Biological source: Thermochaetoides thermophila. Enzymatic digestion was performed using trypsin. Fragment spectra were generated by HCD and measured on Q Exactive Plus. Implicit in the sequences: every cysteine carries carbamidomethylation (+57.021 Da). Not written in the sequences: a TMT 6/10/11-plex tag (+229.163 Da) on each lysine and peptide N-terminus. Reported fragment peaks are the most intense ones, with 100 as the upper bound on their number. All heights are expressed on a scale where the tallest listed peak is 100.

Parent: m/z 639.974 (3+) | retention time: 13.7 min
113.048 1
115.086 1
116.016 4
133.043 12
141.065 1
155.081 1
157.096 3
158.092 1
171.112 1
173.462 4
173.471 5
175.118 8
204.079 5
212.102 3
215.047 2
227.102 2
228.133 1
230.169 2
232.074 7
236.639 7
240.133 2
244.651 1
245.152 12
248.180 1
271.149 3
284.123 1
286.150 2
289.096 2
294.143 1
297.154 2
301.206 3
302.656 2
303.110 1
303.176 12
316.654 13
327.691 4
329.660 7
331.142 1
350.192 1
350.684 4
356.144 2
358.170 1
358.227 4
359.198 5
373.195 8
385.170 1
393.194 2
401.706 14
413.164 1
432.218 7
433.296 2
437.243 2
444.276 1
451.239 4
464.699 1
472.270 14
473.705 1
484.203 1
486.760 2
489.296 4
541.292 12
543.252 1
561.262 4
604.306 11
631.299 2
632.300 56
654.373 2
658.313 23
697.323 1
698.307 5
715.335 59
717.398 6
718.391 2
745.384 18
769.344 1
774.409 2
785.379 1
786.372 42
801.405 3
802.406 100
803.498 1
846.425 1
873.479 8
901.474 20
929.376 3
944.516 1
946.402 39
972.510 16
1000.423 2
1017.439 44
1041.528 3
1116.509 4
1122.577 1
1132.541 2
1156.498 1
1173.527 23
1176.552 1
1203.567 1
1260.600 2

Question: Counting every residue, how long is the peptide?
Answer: It contains 16 residues.

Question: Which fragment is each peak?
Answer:
175.118 → y1
303.176 → y2
432.218 → y3
561.262 → y4
658.313 → y5
329.660 → y5^2
715.335 → y6
358.170 → y6^2
786.372 → y7
946.402 → y8
473.705 → y8^2
1017.439 → y9
1116.509 → y10
1173.527 → y11
301.206 → b1
358.227 → b2
472.270 → b3
632.300 → b4
745.384 → b5
802.406 → b6
901.474 → b7
972.510 → b8
1132.541 → b9
1203.567 → b10
1260.600 → b11
158.092 → y1-NH3
286.150 → y2-NH3
543.252 → y4-H2O
697.323 → y6-H2O
698.307 → y6-NH3
769.344 → y7-NH3
929.376 → y8-NH3
464.699 → y8-H2O^2
1156.498 → y11-NH3
785.379 → b6-NH3
444.276 → a3
604.306 → a4
774.409 → a6
873.479 → a7
944.516 → a8
155.081 → int. GP
157.096 → int. GV
171.112 → int. IG
204.079 → int. AC-CO
227.102 → int. PE
228.133 → int. GVA
232.074 → int. AC
284.123 → int. GPE
289.096 → int. CAG
303.110 → int. ACA
331.142 → int. CIG
356.144 → int. PEE
413.164 → int. GPEE
484.203 → int. PEEQ
133.043 → imm(C(cam))
230.169 → cleaved tag

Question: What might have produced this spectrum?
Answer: {"AGNCIGVACAGPEEQR": "99%"}

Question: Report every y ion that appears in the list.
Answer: y1, y2, y3, y4, y5, y6, y7, y8, y9, y10 and y11.

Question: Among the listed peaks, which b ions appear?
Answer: b1, b2, b3, b4, b5, b6, b7, b8, b9, b10 and b11.

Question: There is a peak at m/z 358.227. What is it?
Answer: The peak at m/z 358.227 is the ion b2, which here means the first 2 residues (AG), charge 1+.

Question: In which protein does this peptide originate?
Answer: Probable beta-glucosidase btgE (CTHT_0059730, G0SEU4, Chaetomium thermophilum), residues 493 to 508.